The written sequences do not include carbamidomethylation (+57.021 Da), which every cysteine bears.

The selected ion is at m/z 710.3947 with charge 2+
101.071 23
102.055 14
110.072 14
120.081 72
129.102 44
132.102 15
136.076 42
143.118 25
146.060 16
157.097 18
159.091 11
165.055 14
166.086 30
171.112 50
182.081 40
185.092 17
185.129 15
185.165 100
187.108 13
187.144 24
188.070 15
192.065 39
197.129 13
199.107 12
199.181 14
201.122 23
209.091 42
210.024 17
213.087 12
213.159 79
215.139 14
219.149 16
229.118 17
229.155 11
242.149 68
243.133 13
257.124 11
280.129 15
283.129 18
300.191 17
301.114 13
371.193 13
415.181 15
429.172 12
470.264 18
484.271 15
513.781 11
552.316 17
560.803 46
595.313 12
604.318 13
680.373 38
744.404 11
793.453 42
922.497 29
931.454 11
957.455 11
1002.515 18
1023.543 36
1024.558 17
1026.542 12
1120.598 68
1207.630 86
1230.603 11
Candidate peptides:
1. LVSPTEIQRLTY | near certain, 99%
PTMs: none; Elemental formula: C64H106N16O20; Calculated mass: 1418.7769 Da; Error: -1.5 ppm; Matched intensity: 60%; Measured neutral mass: 1418.775 Da; Order not shown by the fragments: L1-V2, R9-L10
Peak labels: 101.071 is Q immonium, 102.055 is E immonium, 136.076 is Y immonium, 157.097 is internal SP-CO, 171.112 is internal PT-CO, 182.081 is y1, 185.092 is internal SP, 185.165 is a2, 187.108 is internal VS, 187.144 is internal LT-CO, 197.129 is internal LT-H2O, 199.107 is internal PT, 213.159 is b2, 215.139 is internal LT, 242.149 is internal IQ, 243.133 is internal EI, 283.129 is y2, 300.191 is b3, 371.193 is internal EIQ, 415.181 is internal SPTE, 552.316 is y4, 560.803 is y9++, 595.313 is y10-H2O++, 604.318 is y10++, 680.373 is y5, 793.453 is y6, 922.497 is y7, 1023.543 is y8, 1120.598 is y9, 1207.630 is y10

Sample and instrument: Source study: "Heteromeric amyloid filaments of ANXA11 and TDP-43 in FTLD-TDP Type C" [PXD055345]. The sample was sourced from Homo sapiens. The sample: material: prefrontal cortex, sarkosyl-insoluble filament extract; clinical group: FTLD-TDP type C; extract: sarkosyl-insoluble, chymotrypsin digest; fraction: 2. Protease for the digest: chymotrypsin. Instrument: Q Exactive Plus; fragmentation: HCD.